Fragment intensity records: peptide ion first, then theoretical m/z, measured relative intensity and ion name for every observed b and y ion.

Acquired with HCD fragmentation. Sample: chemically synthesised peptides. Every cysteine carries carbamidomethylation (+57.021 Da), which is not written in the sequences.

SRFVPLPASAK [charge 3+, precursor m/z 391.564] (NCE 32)
[147.11, 110] "y1"
[218.15, 70] "y2"
[237.14, 120] "y5²⁺"
[244.14, 160] "b2"
[294.17, 60] "b5²⁺"
[305.18, 170] "y3"
[376.22, 150] "y4"
[391.21, 210] "b3"
[473.27, 520] "y5"
[490.28, 1000] "b4"
[586.36, 20] "y6"
[587.33, 20] "b5"
[683.41, 20] "y7"
[700.41, 50] "b6"

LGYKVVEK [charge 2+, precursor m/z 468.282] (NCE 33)
[147.11, 720] "y1"
[171.11, 210] "b2"
[276.16, 280] "y2"
[301.70, 80] "y5²⁺"
[334.18, 60] "b3"
[375.22, 390] "y3"
[383.23, 270] "y6²⁺"
[411.74, 720] "y7²⁺"
[462.27, 110] "b4"
[474.29, 550] "y4"
[561.34, 270] "b5"
[602.39, 520] "y5"
[660.41, 190] "b6"
[765.45, 340] "y6"
[789.45, 130] "b7"
[822.47, 1000] "y7"

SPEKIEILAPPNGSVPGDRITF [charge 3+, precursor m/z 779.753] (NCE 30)
[166.09, 40] "y1"
[185.09, 10] "b2"
[267.13, 20] "y2"
[403.21, 140] "y7²⁺"
[442.23, 20] "b4"
[455.77, 10] "b8²⁺"
[491.28, 10] "b9²⁺"
[536.32, 30] "y4"
[539.81, 10] "b10²⁺"
[555.31, 30] "b5"
[630.32, 40] "y12²⁺"
[673.87, 10] "b13²⁺"
[678.85, 1000] "y13²⁺"
[684.36, 40] "b6"
[708.37, 60] "y6"
[714.37, 20] "y14²⁺"
[770.91, 20] "y15²⁺"
[797.44, 80] "b7"
[805.42, 530] "y7"
[904.49, 40] "y8"
[910.52, 70] "b8"
[981.56, 310] "b9"
[991.52, 20] "y9"
[1162.59, 30] "y11"
[1259.64, 110] "y12"
[1356.69, 30] "y13"

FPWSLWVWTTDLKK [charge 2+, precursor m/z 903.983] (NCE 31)
[245.13, 317] "b2"
[275.21, 122] "y2"
[388.29, 98] "y3"
[431.21, 219] "b3"
[518.24, 146] "b4"
[604.37, 73] "y5"
[631.32, 122] "b5"
[705.41, 268] "y6"
[830.45, 512] "y13²⁺"
[891.49, 610] "y7"
[990.56, 439] "y8"
[1176.64, 1000] "y9"
[1289.73, 317] "y10"
[1376.76, 366] "y11"
[1562.84, 268] "y12"

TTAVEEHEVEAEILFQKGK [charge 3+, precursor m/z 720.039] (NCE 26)
[203.10, 219] "b2"
[204.13, 62] "y2"
[274.14, 94] "b3"
[360.72, 31] "y6²⁺"
[373.21, 31] "b4"
[417.27, 62] "y7²⁺"
[460.29, 31] "y4"
[517.31, 31] "y9²⁺"
[563.26, 94] "b10²⁺"
[598.78, 62] "b11²⁺"
[607.36, 250] "y5"
[663.30, 188] "b12²⁺"
[764.41, 125] "y13²⁺"
[828.93, 125] "y14²⁺"
[833.52, 156] "y7"
[893.45, 500] "y15²⁺"
[942.99, 438] "y16²⁺"
[962.57, 62] "y8"
[978.51, 1000] "y17²⁺"
[1029.03, 94] "y18²⁺"
[1033.60, 62] "y9"
[1162.65, 62] "y10"
[1196.54, 62] "b11"
[1325.59, 188] "b12"

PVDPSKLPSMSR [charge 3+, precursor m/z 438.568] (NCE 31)
[175.12, 100] "y1"
[197.13, 90] "b2"
[262.15, 10] "y2"
[289.14, 300] "y5²⁺"
[312.16, 180] "b3"
[345.68, 20] "y6²⁺"
[369.21, 40] "b7²⁺"
[393.19, 50] "y3"
[409.21, 10] "b4"
[409.73, 20] "y7²⁺"
[453.25, 20] "y8²⁺"
[480.22, 190] "y4"
[496.24, 70] "b5"
[501.77, 150] "y9²⁺"
[526.78, 10] "b10²⁺"
[559.29, 90] "y10²⁺"
[577.28, 1000] "y5"
[608.82, 20] "y11²⁺"
[624.34, 90] "b6"
[690.36, 130] "y6"
[737.42, 10] "b7"
[818.46, 40] "y7"
[905.49, 50] "y8"
[1002.54, 10] "y9"